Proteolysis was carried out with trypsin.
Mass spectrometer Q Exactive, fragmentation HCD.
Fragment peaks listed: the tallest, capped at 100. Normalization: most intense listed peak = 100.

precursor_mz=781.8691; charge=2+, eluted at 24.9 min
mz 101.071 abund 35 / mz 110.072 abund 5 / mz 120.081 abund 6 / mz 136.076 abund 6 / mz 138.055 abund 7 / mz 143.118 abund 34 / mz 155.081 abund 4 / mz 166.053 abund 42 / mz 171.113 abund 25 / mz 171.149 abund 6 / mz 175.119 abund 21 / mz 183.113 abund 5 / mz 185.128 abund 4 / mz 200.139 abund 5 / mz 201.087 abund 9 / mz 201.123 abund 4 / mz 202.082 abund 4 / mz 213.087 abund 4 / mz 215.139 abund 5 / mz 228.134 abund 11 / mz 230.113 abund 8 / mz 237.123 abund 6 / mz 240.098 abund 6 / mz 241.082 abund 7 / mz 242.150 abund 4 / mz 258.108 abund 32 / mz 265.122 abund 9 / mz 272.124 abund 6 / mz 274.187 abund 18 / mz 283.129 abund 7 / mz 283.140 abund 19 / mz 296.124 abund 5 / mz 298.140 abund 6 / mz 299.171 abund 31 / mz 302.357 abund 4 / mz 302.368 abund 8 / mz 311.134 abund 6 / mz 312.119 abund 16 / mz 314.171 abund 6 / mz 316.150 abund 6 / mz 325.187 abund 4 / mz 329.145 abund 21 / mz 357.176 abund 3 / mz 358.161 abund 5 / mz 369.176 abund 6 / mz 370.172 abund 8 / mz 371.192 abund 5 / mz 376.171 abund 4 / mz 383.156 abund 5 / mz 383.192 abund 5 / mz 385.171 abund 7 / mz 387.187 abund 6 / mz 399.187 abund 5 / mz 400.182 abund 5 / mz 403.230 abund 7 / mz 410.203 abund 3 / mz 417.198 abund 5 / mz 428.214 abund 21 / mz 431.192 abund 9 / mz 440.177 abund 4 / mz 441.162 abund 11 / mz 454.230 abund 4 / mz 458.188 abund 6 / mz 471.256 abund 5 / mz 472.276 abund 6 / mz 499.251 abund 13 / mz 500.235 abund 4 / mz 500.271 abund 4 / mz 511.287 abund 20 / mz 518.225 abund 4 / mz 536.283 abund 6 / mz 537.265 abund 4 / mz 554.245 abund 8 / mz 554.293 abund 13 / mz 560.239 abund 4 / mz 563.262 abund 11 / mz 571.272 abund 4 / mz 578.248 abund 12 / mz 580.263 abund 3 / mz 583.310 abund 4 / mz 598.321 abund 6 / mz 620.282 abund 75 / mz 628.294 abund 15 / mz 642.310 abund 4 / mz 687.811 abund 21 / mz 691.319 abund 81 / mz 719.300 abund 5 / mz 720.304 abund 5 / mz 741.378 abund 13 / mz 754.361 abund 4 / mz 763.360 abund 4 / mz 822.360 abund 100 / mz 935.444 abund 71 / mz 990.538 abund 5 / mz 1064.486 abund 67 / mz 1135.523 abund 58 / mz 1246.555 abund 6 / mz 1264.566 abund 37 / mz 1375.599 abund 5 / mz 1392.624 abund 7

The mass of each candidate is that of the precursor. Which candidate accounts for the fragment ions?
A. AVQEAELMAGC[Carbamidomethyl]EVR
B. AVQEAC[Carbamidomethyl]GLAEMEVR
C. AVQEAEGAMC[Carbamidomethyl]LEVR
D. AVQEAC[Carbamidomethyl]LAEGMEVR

A fits best. Count the b and y ions that match: 18 for A, 11 for B, 13 for C and 11 for D.

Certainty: 99%
Annotated peaks: 101.071: imm(Q); 143.118: a2; 171.113: b2; 175.119: y1; 200.139: internal VQ-CO; 201.087: internal EA; 228.134: internal VQ; 230.113: internal QE-CO; 240.098: internal QE-H2O; 258.108: internal QE; 274.187: y2; 299.171: b3; 311.134: internal QEA-H2O; 314.171: internal AEL; 329.145: internal QEA; 357.176: internal VQE; 403.230: y3; 410.203: b4-H2O; 428.214: b4; 458.188: internal QEAE; 471.256: a5; 499.251: b5; 563.262: y4; 620.282: y5; 628.294: b6; 687.811: y12-H2O^2; 691.319: y6; 741.378: b7; 822.360: y7; 935.444: y8; 1064.486: y9; 1135.523: y10; 1246.555: y11-H2O; 1264.566: y11; 1375.599: y12-NH3; 1392.624: y12